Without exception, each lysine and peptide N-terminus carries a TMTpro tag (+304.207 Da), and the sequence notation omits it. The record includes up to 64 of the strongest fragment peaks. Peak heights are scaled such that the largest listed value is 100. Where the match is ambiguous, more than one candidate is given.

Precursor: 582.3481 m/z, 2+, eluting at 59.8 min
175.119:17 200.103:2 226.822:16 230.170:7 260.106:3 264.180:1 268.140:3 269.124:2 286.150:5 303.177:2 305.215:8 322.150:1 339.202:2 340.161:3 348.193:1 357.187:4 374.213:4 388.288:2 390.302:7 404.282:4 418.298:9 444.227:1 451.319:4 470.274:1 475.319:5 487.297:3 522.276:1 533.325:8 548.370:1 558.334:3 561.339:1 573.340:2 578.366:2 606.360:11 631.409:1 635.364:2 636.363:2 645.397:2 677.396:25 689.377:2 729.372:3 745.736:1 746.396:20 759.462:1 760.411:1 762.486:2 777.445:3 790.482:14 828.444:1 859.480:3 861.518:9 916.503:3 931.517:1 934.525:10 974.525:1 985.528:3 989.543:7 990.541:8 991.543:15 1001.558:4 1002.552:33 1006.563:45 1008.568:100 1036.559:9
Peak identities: [(175.119, "y1+"), (303.177, "y2+"), (374.213, "y3+"), (487.297, "y4+"), (558.334, "y5+"), (689.377, "y6+"), (746.396, "y7+"), (418.298, "b1+"), (475.319, "b2+"), (606.360, "b3+"), (677.396, "b4+"), (790.482, "b5+"), (861.518, "b6+"), (286.150, "y2-NH3+"), (357.187, "y3-NH3+"), (470.274, "y4-NH3+"), (729.372, "y7-NH3+"), (390.302, "a1+"), (578.366, "a3+"), (762.486, "a5+"), (573.340, "parent-H2O++"), (260.106, "internal-GMA"), (305.215, "tag ion")]
Match: IGMALAQR
Estimated probability: 99%
PTMs: only the fixed ones | Elemental formula: C44[13C]7H91N13[15N]2O13S | Calculated mass: 1162.6817 Da | Intensity explained: 33% | Bonds covered: 7 of 7 | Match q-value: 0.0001 | Observed mass: 1162.682 Da

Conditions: Digest: trypsin. MS instrument: Orbitrap Fusion Lumos.